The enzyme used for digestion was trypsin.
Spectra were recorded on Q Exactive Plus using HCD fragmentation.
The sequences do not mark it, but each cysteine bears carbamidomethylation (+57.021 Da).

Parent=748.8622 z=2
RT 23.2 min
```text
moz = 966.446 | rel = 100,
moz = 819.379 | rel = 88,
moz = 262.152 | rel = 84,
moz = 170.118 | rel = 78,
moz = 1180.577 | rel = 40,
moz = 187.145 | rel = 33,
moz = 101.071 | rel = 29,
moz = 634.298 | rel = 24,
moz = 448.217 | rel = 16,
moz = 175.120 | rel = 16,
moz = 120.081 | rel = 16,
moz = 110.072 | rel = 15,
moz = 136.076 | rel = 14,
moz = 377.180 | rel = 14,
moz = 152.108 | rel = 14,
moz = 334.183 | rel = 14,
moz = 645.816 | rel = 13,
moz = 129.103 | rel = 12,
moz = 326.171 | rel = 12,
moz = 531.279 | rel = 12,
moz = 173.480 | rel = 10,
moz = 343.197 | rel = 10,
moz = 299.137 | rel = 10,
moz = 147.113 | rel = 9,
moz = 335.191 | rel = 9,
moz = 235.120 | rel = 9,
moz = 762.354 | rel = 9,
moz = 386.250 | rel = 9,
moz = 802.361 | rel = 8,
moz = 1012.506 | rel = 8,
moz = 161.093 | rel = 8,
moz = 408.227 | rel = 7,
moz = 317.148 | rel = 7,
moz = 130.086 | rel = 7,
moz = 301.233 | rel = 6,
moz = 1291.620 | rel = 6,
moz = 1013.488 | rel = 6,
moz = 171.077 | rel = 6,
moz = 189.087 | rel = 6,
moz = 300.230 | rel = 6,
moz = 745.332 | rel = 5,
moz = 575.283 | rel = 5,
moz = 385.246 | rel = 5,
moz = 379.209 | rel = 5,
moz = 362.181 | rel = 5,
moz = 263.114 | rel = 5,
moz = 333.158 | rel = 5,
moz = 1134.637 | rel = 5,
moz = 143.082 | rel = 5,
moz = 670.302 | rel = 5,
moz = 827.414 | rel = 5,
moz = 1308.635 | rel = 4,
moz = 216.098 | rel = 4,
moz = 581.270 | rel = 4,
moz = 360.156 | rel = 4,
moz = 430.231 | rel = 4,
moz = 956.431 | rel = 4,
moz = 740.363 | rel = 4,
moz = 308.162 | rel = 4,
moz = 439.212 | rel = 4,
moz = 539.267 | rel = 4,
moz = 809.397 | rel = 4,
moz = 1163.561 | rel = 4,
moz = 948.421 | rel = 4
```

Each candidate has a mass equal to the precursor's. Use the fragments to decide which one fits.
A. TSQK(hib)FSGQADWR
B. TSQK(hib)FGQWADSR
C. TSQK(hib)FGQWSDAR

B, that is, TSQK(hib)FGQWADSR.

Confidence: fairly high, 90%
Fragment annotation: 101.071 -> imm Q; 120.081 -> imm F; 161.093 -> a2; 171.077 -> b2-H2O; 175.120 -> y1; 189.087 -> b2; 216.098 -> internal SQ; 262.152 -> y2; 299.137 -> b3-H2O; 317.148 -> b3; 333.158 -> internal FGQ; 343.197 -> internal QK(hib); 360.156 -> y3-NH3; 377.180 -> y3; 430.231 -> internal SQK(hib); 448.217 -> y4; 531.279 -> b4; 634.298 -> y5; 645.816 -> y10-H2O^2+; 745.332 -> y6-NH3; 762.354 -> y6; 819.379 -> y7; 966.446 -> y8; 1163.561 -> y9-NH3; 1180.577 -> y9; 1291.620 -> y10-NH3; 1308.635 -> y10